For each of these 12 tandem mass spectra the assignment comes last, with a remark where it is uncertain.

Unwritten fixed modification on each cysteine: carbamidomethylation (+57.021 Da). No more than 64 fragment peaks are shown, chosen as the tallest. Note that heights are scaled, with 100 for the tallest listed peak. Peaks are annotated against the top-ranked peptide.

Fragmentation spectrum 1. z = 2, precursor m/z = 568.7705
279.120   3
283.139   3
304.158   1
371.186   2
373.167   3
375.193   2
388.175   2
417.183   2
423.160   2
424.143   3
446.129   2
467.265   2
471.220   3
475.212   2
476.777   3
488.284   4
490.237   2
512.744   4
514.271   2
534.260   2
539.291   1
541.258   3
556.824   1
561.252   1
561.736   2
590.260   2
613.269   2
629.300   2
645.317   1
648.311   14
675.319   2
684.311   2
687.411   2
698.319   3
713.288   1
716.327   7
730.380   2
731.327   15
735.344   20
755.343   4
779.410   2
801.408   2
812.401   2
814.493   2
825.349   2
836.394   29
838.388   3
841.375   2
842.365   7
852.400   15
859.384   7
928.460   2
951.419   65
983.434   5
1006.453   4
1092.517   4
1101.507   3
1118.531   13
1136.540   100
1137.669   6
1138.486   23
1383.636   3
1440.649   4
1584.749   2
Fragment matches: precursor (1136.54); y8 (951.42); y7 (836.39); y6 (735.34); y5 (648.31); y4 (488.28); b5-H2O (471.22); b3-H2O (283.14); b7-NH3++ (373.17); y3 (375.19); y2 (304.16)
Matches: {"GKDTSCLAER": 0.99}
Elemental formula: C44H77N15O18S | Theoretical neutral mass: 1135.5292 Da | Explained intensity: 55% | Protein match: Protein canopy homolog 3 (Cnpy3, Q9DAU1)

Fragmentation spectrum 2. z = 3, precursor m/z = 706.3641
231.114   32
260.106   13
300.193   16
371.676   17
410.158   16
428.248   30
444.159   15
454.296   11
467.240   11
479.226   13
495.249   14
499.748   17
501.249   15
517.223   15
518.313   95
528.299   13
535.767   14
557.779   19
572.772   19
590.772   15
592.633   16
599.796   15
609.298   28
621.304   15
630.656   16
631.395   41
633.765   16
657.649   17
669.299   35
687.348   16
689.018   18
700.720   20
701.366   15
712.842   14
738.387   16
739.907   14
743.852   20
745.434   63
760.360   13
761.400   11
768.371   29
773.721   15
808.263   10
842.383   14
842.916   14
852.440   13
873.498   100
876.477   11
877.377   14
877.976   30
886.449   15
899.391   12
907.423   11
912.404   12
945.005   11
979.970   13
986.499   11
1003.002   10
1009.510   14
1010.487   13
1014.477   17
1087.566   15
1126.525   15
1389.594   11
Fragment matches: y7 (873.50); y4 (518.31); y6 (745.43); y5 (631.40); b12++ (743.85); b8 (1014.48); y12++ (738.39); y14++ (876.48); a8 (986.50); y15++ (945.01)
Matches: {"IDHYLDKEMVQNLMVLR": 0.99}
Elemental formula: C93H153N25O27S2 | Theoretical neutral mass: 2116.0809 Da | Explained intensity: 30% | Protein match: Glucose-6-phosphate 1-dehydrogenase 2 (G6pd2, P97324)

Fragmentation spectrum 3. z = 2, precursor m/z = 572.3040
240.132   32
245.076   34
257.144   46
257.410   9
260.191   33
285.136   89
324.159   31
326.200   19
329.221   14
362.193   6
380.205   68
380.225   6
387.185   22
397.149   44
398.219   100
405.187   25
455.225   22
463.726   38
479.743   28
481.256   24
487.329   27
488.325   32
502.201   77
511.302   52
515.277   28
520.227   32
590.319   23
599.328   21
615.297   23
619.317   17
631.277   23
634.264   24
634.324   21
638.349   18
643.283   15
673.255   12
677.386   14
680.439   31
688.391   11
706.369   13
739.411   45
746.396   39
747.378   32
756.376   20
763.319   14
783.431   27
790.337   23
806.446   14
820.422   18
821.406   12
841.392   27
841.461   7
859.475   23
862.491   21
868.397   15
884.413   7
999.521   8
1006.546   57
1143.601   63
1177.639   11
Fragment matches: b3 (398.22); b2 (285.14); b3-H2O (380.21); precursor (1143.60); y8 (1006.55); b4 (511.30); a2 (257.14); b6 (739.41); y6 (746.40); y4 (520.23); int. FIII (487.33); y7 (859.48); y5-H2O (615.30); y3-H2O (387.19); y7-H2O (841.46)
Matches: {"HFIIIDEEK": 0.99}
Elemental formula: C53H82N12O16 | Theoretical neutral mass: 1142.5972 Da | Explained intensity: 41% | Protein match: Dynein regulatory complex protein 1 (Drc1, Q3USS3)

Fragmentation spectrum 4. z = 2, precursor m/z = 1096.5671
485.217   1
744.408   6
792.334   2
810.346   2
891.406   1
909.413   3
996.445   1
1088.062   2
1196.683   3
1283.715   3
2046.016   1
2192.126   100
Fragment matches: precursor (2192.13); y6 (744.41); y10 (1196.68); b9 (909.41); y11 (1283.72); b8 (810.35); b8-H2O (792.33); b19 (2046.02); b10 (996.45); b9-H2O (891.41)
Matches: {"ATTACSFAVSPNLKPMQQIK": 0.90}
Elemental formula: C95H158N26O29S2 | Theoretical neutral mass: 2191.1129 Da | Explained intensity: 98%

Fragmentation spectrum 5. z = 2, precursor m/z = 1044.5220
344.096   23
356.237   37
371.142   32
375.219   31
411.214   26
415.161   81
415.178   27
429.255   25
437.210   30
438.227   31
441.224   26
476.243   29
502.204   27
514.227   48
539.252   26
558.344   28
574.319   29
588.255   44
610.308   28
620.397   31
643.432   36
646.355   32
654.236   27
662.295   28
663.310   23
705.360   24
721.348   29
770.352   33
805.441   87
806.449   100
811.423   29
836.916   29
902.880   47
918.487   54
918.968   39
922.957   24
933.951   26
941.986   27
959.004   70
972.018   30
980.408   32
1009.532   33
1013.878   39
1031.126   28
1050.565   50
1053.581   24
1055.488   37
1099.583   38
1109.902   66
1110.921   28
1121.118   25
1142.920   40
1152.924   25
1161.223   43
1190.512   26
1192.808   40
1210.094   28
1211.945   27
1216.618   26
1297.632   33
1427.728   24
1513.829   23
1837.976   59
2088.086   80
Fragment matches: y7 (805.44); b4 (415.16); b5 (514.23); y10-H2O++ (574.32); y16-NH3++ (941.99); y12-H2O++ (705.36); y12 (1427.73)
Matches: {"GMPEVFDFNFVTM[+15.9949]KPILS": 0.60}

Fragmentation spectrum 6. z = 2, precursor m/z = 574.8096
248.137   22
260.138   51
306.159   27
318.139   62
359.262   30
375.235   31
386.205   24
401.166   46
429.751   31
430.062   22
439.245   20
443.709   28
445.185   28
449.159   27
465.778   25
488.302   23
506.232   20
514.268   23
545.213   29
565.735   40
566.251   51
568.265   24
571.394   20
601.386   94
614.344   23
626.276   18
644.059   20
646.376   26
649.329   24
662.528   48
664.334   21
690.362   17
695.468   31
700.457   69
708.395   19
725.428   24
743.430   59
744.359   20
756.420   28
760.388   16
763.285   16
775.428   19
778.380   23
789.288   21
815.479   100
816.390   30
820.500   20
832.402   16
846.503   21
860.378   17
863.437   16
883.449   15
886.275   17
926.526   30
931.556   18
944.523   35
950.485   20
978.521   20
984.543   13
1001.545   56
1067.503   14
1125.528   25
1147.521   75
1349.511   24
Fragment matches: y7 (815.48); y5 (601.39); y6 (700.46); y9 (1001.55); y8 (944.52); y8-H2O (926.53); y3 (359.26); b4 (449.16); y4 (488.30)
Matches: {"FGEDVLEVIK": 0.99}
Elemental formula: C53H85N11O17 | Theoretical neutral mass: 1147.6125 Da | Explained intensity: 24% | Protein match: Dedicator of cytokinesis protein 7 (Dock7, Q8R1A4)

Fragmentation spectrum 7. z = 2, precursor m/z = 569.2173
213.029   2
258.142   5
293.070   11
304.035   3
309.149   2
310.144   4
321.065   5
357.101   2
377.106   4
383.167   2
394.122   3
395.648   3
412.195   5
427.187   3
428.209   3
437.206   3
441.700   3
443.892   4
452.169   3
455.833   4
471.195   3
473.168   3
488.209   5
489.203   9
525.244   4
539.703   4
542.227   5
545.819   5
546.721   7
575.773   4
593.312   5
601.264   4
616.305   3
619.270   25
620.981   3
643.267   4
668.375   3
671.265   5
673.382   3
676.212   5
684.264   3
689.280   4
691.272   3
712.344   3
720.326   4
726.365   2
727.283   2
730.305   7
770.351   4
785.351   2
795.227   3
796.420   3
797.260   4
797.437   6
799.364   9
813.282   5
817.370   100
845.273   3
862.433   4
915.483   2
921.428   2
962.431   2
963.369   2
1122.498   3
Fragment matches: y6 (817.37); a2 (293.07); y6-H2O (799.36); y7++ (489.20); b2 (321.07); b7-H2O++ (473.17)
Matches: {"CCDNCRPR": 0.45}

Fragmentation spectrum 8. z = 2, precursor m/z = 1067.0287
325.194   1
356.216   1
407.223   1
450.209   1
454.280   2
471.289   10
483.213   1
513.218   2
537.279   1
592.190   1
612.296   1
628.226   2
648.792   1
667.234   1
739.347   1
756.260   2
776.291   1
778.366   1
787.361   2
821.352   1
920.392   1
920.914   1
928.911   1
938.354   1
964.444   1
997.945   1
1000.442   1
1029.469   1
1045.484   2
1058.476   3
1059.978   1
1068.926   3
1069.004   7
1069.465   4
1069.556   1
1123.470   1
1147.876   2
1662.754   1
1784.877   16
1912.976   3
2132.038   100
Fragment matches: y16 (1784.88); y4 (471.29); y17 (1912.98); b7 (787.36); b15 (1662.75)
Matches: {"GYKPPDEGPSEYQTIPLNK": 0.60}

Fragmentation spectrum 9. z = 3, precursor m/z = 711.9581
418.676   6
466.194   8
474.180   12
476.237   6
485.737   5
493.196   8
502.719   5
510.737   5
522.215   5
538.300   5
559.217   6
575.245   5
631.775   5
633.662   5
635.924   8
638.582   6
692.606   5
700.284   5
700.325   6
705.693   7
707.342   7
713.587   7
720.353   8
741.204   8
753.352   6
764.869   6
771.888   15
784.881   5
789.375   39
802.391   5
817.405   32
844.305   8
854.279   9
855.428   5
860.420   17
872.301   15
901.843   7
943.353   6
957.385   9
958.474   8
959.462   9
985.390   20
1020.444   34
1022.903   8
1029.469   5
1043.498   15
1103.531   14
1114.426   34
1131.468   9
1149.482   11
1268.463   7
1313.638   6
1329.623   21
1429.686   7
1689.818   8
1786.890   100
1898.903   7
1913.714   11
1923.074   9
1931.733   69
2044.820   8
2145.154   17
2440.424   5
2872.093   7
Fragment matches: y8 (1020.44); b9 (1114.43); b16-H2O++ (985.39); y9-NH3 (1131.47)
Matches: {"DNCHTMNLQM[+15.9949]TDFFSEK": 0.60}

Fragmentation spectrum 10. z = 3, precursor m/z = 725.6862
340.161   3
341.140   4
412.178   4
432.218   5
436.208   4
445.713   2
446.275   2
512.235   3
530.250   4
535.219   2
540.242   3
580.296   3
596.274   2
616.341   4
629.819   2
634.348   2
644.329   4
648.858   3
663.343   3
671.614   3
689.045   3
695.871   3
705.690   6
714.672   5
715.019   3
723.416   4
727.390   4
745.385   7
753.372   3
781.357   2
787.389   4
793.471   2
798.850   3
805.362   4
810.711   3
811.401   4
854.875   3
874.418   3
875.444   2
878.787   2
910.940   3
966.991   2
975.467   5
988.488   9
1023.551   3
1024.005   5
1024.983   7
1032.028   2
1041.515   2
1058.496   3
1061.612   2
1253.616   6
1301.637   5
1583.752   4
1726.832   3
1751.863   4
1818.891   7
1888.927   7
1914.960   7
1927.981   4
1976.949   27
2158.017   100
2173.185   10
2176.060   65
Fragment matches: y18++ (988.49); y7 (745.39); y17 (1888.93); y11 (1253.62); y19++ (1024.01); b12 (1301.64); y4 (432.22); b5-NH3 (412.18); y6 (616.34); b4-NH3 (341.14); b10++ (530.25); b16-NH3 (1726.83); y8 (874.42); b4-H2O (340.16); b6-H2O (540.24)
Matches: {"QASAAENHIHELEEALAGER": 0.90}
Elemental formula: C90H143N29O34 | Theoretical neutral mass: 2174.0352 Da | Explained intensity: 17% | Protein match: Lamin-B2 (Lmnb2, P21619)

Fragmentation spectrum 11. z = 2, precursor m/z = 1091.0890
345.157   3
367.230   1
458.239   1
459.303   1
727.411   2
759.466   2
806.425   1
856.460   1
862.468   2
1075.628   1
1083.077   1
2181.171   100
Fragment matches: b3 (345.16); y17++ (862.47); b7 (727.41); y7 (759.47); b4 (458.24); b8 (856.46)
Matches: {"LACLIGVEGGHSLDTSLAVLR": 0.90}
Elemental formula: C94H161N27O30S | Theoretical neutral mass: 2180.1623 Da | Explained intensity: 10% | Protein match: Dipeptidase 3 (Dpep3, Q9DA79)

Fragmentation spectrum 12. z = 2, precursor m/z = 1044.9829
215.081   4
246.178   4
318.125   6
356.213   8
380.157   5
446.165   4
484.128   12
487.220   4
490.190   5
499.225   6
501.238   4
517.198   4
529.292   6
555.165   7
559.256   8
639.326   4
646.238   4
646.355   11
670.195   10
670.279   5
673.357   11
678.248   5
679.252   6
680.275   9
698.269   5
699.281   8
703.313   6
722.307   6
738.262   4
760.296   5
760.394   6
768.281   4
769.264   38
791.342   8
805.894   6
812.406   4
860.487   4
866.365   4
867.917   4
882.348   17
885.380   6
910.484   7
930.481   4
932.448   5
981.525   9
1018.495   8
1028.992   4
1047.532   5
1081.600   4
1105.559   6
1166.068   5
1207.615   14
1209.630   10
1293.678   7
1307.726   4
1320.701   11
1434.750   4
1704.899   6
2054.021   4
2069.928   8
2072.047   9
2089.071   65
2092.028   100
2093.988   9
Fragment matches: b6 (769.26); b7 (882.35); y11 (1207.62); b3 (484.13); y6 (646.36); y12 (1320.70); b5 (670.20); b4 (555.17); y9-NH3 (930.48)
Matches: {"CYCADVIYPMAVVATAER": 0.90}
Elemental formula: C90H141N23O28S3 | Theoretical neutral mass: 2087.9479 Da | Explained intensity: 21%

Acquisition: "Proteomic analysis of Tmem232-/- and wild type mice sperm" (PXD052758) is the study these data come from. The sample material stems from Mus musculus. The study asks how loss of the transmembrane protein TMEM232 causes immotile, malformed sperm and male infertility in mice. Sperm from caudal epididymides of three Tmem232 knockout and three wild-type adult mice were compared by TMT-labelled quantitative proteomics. Peptides were produced with trypsin as the protease. The measurements were made on timsTOF Pro. Multiply charged fragments may be listed at their singly charged m/z, since the data were charge-deconvoluted.